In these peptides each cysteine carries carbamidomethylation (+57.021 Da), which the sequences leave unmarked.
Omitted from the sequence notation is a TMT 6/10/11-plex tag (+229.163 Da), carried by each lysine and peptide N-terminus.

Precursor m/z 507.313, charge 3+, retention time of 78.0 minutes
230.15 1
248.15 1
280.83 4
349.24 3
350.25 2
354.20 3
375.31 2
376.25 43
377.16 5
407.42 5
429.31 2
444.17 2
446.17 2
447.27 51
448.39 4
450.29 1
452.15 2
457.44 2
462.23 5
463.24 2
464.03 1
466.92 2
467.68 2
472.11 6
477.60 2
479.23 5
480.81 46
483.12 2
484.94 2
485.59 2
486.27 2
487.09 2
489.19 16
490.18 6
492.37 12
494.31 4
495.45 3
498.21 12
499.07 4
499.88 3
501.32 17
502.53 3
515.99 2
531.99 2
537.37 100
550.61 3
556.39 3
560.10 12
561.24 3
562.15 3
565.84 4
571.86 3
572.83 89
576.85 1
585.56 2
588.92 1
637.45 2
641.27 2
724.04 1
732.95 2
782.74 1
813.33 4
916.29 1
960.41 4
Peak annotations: y1 +K 376.25, y3 +LA 560.10, y3(2+) 280.83, y4(2+) +F 354.20, b6 813.33, b7 +F 960.41, b7(2+) 480.81, b8(2+) +L 537.37, b9(2+) +A 572.83, y2 or y6(2+) 447.27, parent-18(3+) 501.32, y1+i 377.16, y3+i 561.24
Best candidate: AQVVDAFLAK
Certainty: firm
Elemental formula: C65[13C]8H120N14[15N]2O18
Intensity explained: 71%
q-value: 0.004
Protein match: Conserved oligomeric Golgi complex subunit 6 (Cog6, Q8R3I3)
Order not fixed by the main ion series: A1-A6

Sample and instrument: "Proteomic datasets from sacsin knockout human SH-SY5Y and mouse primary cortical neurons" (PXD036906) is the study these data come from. Taxon: Mus musculus. The digesting enzyme was trypsin. Peptide fragmentation: CID. Fragment tolerance: 0.5 m/z.